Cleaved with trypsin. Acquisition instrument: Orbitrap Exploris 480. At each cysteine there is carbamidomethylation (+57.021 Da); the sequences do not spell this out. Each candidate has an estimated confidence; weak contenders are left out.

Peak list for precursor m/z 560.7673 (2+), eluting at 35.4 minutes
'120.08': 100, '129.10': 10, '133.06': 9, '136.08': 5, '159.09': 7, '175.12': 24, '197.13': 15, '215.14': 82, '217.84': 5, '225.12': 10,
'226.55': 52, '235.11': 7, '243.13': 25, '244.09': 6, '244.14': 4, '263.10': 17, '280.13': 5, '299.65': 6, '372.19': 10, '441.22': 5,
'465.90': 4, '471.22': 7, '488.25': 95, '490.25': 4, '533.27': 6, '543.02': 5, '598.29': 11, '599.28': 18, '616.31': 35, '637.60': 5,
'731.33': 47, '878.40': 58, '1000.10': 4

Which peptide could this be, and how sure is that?
ELFDQPSER
Conf.: 99%

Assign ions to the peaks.
120.08 = imm(F), 175.12 = y1, 215.14 = a2, 225.12 = b2-H2O, 235.11 = int. FD-CO, 243.13 = b2, 244.09 = int. DQ, 263.10 = int. FD, 299.65 = y5-H2O++, 372.19 = b3-H2O, 471.22 = y4-NH3, 488.25 = y4, 598.29 = y5-H2O, 599.28 = y5-NH3, 616.31 = y5, 731.33 = y6, 878.40 = y7